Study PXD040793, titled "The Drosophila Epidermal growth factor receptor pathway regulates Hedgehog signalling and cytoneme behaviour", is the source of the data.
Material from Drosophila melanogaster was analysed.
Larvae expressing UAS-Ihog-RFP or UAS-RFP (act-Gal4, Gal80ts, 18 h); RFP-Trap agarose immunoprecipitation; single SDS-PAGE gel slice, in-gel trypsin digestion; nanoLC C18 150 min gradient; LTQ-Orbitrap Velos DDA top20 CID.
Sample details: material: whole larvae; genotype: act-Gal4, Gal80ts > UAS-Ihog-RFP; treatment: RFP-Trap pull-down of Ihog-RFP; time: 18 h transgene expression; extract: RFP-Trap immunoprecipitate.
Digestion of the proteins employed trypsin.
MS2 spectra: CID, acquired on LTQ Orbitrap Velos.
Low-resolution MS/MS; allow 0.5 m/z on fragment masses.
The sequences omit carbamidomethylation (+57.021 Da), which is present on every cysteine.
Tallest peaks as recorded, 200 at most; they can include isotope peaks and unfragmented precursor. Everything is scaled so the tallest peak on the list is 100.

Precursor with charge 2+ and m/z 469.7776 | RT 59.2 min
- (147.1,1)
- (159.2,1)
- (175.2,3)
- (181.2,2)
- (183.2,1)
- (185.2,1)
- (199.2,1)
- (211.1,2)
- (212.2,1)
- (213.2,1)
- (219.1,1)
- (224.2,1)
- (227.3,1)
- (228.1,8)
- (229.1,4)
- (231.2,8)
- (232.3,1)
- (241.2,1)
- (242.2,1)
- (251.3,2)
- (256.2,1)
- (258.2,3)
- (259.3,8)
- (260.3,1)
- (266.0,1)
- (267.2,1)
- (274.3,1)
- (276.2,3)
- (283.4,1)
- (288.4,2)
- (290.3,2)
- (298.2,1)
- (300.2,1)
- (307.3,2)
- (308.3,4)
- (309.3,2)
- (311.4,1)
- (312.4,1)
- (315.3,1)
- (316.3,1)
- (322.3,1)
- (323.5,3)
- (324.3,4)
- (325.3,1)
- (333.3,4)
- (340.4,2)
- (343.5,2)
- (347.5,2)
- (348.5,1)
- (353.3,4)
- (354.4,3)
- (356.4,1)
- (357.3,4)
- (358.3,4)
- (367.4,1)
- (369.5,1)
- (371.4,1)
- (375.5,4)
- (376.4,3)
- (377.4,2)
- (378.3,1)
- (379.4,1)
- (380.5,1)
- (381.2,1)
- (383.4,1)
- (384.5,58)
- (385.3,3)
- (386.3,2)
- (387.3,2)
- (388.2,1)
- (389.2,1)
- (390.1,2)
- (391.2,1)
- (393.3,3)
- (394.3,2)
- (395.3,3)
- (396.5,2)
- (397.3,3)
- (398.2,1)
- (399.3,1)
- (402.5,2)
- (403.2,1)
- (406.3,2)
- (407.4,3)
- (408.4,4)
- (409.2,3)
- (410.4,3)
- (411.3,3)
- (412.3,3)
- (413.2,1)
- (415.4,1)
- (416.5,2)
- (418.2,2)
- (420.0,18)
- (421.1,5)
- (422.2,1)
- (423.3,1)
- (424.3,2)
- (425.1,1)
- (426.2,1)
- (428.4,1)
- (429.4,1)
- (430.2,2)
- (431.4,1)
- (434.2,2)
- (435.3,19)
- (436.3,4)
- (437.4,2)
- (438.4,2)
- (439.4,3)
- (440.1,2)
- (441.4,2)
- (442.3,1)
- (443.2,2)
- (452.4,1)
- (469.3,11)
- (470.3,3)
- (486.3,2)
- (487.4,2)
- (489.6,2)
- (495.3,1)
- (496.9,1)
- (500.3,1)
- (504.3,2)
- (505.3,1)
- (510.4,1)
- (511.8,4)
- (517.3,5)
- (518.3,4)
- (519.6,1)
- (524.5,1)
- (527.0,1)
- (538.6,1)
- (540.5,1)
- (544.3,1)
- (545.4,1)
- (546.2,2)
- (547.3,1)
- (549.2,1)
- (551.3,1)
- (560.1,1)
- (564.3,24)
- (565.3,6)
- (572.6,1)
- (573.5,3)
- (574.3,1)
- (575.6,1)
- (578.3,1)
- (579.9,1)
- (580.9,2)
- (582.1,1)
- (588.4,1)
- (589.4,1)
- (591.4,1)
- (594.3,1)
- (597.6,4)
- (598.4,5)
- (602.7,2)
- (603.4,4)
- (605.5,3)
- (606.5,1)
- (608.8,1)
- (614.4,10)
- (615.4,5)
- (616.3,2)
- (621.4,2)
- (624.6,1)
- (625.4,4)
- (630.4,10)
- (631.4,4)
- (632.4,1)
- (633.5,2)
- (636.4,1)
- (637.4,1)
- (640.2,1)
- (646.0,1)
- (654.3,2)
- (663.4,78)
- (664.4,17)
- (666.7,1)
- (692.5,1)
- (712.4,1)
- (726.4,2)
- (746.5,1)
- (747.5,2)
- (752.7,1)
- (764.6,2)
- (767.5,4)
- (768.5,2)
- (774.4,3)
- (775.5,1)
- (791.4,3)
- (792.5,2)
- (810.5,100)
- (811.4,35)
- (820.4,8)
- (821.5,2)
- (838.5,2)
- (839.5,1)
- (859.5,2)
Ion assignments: 175.2 is y1, 258.2 is b2-H2O, 259.3 is b2-NH3, 276.2 is b2, 435.3 is y3, 436.3 is y3 M+1, 486.3 is b4-H2O, 564.3 is y4, 565.3 is y4 M+1, 663.4 is y5, 664.4 is y5 M+1, 810.5 is y6, 811.4 is y6 M+1
Proposed peptide: KFVEFIR, 0.99
Mods: none; Elemental formula: C46H71N11O10; Calculated monoisotopic mass: 937.5385 Da; Precursor mass error: +2.2 ppm; Bond coverage: 5 of 6; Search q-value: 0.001; Observed mass: 937.541 Da; Residues the ladder does not order: F5-I6